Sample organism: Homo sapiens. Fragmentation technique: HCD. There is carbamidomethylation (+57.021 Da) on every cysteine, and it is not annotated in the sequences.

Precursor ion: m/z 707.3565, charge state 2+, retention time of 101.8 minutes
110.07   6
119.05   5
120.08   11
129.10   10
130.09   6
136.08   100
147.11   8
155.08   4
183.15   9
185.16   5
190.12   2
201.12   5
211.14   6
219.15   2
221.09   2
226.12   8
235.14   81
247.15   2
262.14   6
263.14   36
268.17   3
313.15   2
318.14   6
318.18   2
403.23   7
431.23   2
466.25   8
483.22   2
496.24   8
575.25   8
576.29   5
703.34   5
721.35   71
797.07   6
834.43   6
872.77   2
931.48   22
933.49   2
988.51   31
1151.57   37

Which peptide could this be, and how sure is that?
YVYGPLPQSFDK (99%)

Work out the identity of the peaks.
immonium F 120.08
y1-H2O 129.10
y1-NH3 130.09
immonium Y 136.08
y1 147.11
int(GP) 155.08
int(PL-CO) 183.15
int(PL) 211.14
int(YG) 221.09
int(PQ) 226.12
a2 235.14
y2 262.14
b2 263.14
int(GPL) 268.17
int(PQS) 313.15
int(YGP) 318.14
int(YGPL) 431.23
y8²⁺ 466.25
b4 483.22
y4 496.24
int(PQSFD) 575.25
y10²⁺ 576.29
y6-H2O 703.34
y6 721.35
y7 834.43
y8 931.48
y9 988.51
y10 1151.57

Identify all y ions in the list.
y1, y2, y4, y6, y7, y8, y9 and y10.

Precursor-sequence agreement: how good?
With a calculated m/z of 707.3561, the error comes to +0.6 ppm.

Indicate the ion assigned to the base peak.
It is immonium Y at m/z 136.08: the immonium ion of tyrosine.